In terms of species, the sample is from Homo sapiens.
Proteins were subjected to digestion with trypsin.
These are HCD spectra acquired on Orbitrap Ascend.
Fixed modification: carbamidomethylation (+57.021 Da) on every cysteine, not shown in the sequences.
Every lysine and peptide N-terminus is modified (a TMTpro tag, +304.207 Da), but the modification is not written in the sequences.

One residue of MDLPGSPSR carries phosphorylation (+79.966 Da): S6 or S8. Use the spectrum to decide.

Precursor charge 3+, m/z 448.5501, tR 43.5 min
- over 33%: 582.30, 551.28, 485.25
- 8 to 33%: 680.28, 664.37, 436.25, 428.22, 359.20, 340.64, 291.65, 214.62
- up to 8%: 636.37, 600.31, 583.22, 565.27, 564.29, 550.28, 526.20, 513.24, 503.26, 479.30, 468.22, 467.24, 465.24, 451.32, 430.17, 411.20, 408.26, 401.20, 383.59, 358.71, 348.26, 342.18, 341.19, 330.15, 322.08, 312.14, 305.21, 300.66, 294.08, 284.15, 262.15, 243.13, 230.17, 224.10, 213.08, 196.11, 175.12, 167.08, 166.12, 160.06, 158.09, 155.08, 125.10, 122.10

MDLPGS[Phospho]PSR, with S6 as the site. The modification must be on S6, not on S8, to fit y2 at 262.15 and y3 at 359.20.

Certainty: 99%
Peak labels: PG internal (155.08), y1-NH3 (158.09), y1 (175.12), y4-H3PO4²⁺ (214.62), y5-H3PO4²⁺ (243.13), y2 (262.15), y6-H3PO4²⁺ (291.65), tag ion (305.21), PGS[Phospho] internal (322.08), y6²⁺ (340.64), y3-H2O (341.19), y3-NH3 (342.18), y3 (359.20), a1 (408.26), y4-H3PO4 (428.22), b1 (436.25), y5-H3PO4 (485.25), y4 (526.20), b2 (551.28), y6-H3PO4 (582.30), y5 (583.22), a3 (636.37), b3 (664.37), y6 (680.28)